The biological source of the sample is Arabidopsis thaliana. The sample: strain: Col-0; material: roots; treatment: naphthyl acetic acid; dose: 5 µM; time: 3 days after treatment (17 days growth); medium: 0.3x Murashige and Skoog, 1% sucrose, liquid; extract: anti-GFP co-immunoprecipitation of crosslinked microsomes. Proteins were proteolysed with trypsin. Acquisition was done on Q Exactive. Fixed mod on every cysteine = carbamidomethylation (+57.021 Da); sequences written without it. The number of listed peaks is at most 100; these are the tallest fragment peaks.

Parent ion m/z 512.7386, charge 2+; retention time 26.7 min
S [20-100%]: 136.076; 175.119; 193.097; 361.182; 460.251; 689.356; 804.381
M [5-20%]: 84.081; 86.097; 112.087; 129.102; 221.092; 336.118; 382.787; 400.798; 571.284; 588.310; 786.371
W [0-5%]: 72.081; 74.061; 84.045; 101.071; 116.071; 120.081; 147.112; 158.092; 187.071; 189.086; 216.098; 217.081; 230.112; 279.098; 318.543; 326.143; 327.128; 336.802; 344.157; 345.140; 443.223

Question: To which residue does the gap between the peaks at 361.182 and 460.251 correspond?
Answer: Observed 99.069, residue mass 99.068, matched to valine (V).

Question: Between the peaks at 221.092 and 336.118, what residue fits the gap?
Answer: The residue mass of aspartate (D) is 115.027, which matches the gap of 115.026.

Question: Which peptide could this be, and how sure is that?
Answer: GYDTQVGER 99%

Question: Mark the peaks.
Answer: 72.08 (Imm-V), 74.06 (Imm-T), 84.05 (Imm-E-18), 101.07 (Imm-Q), 112.09 (Imm-R-17), 136.08 (Imm-Y), 158.09 (y1-17), 175.12 (y1), 187.07 (int. GE), 189.09 (int. DT-28), 193.10 (a2), 217.08 (int. DT), 221.09 (b2), 230.11 (int. TQ), 279.10 (int. YD), 327.13 (int. DTQ-18), 336.12 (b3), 344.16 (y3-17), 345.14 (int. DTQ), 361.18 (y3), 443.22 (y4-17), 460.25 (y4), 571.28 (y5-17), 588.31 (y5), 689.36 (y6), 786.37 (y7-18), 804.38 (y7)

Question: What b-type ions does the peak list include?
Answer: b2 and b3.

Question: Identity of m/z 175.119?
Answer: The peak at m/z 175.119 is the ion y1, which here means the last residue (R), charge 1+.

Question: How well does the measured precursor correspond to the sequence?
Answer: Since the calculated m/z is 512.7383, the error works out to +0.5 ppm.